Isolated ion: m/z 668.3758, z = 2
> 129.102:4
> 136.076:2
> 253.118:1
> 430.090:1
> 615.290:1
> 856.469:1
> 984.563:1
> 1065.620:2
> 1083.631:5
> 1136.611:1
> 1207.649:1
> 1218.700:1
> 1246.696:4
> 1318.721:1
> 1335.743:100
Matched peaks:
mz,ion
253.118,y(2) +YA
1136.611,y(9)
1207.649,y(10) +A
615.290,b(5)
856.469,b(7) +IK
984.563,b(8) +K
1083.631,b(9) +V
1246.696,b(10) +Y
1065.620,b(9)-H2O
1218.700,a(10)
1335.743,parent
136.076,imm. Y
Putative IDs:
* KAWNDIKKVYA 99%
Mass error: +1.8 ppm
Explained intensity: 96%
From protein: Large ribosomal subunit protein uL4 (RPL4, P36578)
Location: 175-185
Species: Homo sapiens
Observed mass: 1334.737 Da

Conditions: The biological material was derived from Homo sapiens. Conditions of this sample: run type: fraction series; strain: SK-N-MC expressing HLA-A*02:01; material: cells; health: Ewing sarcoma; treatment: untreated; extract: HLA class I peptides (bb7.2 immunoprecipitation); fraction: 7. Proteolytic digestion was not part of the sample preparation. The data come from Orbitrap Fusion.